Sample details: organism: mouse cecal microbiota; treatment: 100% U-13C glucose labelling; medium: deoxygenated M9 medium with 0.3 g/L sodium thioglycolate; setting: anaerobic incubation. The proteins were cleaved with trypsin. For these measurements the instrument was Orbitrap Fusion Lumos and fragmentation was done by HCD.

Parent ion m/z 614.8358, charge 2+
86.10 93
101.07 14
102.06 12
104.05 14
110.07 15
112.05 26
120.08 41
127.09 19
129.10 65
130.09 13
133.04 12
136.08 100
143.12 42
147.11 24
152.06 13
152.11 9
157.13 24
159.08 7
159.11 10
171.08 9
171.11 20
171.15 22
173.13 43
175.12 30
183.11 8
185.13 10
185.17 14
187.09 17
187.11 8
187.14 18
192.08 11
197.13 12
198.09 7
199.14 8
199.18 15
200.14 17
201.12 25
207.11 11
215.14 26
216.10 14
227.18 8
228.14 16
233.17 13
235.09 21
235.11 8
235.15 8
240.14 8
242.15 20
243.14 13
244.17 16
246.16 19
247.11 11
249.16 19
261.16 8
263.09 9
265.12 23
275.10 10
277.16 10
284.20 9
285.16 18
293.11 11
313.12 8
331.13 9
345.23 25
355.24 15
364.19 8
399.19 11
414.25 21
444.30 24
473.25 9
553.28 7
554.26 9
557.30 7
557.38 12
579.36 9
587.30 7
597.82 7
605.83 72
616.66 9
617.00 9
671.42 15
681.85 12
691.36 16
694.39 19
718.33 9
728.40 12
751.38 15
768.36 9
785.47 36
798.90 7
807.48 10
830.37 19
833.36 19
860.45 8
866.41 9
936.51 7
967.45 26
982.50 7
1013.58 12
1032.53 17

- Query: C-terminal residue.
  Arginine, i.e. R.

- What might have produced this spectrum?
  {"QSDINNLVVAR": "high, 99%"}

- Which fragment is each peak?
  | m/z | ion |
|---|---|
| 86.10 | L/I immonium |
| 101.07 | a1 |
| 175.12 | y1 |
| 198.09 | b2-H2O |
| 216.10 | b2 |
| 246.16 | y2 |
| 313.12 | b3-H2O |
| 331.13 | b3 |
| 345.23 | y3 |
| 444.30 | y4 |
| 557.38 | y5 |
| 605.83 | parent-H2O^2 |
| 671.42 | y6 |
| 768.36 | b7-NH3 |
| 785.47 | y7 |
| 1013.58 | y9 |

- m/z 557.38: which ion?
  For m/z 557.38, the assignment is y5: the last 5 residues (LVVAR), charge 1+.

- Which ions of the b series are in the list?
  b2 and b3.